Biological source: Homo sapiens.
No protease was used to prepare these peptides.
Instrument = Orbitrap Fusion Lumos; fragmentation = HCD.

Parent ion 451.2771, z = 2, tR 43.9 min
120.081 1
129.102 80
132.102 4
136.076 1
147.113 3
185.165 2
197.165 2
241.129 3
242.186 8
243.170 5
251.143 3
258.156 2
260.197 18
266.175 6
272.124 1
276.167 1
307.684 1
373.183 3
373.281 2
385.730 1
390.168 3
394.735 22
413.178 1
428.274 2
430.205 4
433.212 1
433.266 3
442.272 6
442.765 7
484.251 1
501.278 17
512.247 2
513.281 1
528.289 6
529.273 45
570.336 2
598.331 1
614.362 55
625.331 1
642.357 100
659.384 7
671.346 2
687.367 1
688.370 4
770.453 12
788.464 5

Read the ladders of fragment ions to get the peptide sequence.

The precursor ion (m/z 451.2771, charge 2+) has a neutral mass of 900.540 Da.

Series: y; read from: C-terminus; start: water plus a proton (19.018):
y1 132.102: +113.084 = L/I
y2 260.197: +128.095 = K
y3 373.281: +113.084 = L/I
MH+ exceeds the last y ion by 528.27, corresponding to a gap, left open

b ions: N-terminus first, starting mass one proton (1.007):
b2 258.156: +257.149 = a gap that could be E + K, or R + T
b3 373.183: +115.027 = D
b4 430.205: +57.022 = G
b5 529.273: +99.068 = V
b6 642.357: +113.084 = L/I
b7 770.453: +128.096 = K
Step from the last b ion to MH+ less water: 113.08 = L/I

Reading, N- to C-terminus: <gap 257.149>DGVLKL (unresolved stretches are given as masses). L stands for leucine or isoleucine, which have the same mass.

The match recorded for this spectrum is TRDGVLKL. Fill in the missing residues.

TR accounts for the 257.149 gap (calc. 257.149).
The peptide's calculated mass is 900.539 Da.

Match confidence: firm
Annotated peaks: 642.357 b6, 614.362 a6, 529.273 b5, 260.197 y2, 501.278 a5, 770.453 b7, 242.186 y2-H2O, 442.765 precursor-NH3++, 442.272 precursor-H2O++, 243.170 y2-NH3, 132.102 y1, 430.205 b4, 373.183 b3, 241.129 b2-NH3, 373.281 y3, 512.247 b5-NH3, 258.156 b2, 413.178 b4-NH3, 272.124 internal DGV, 625.331 b6-NH3, 385.730 b7++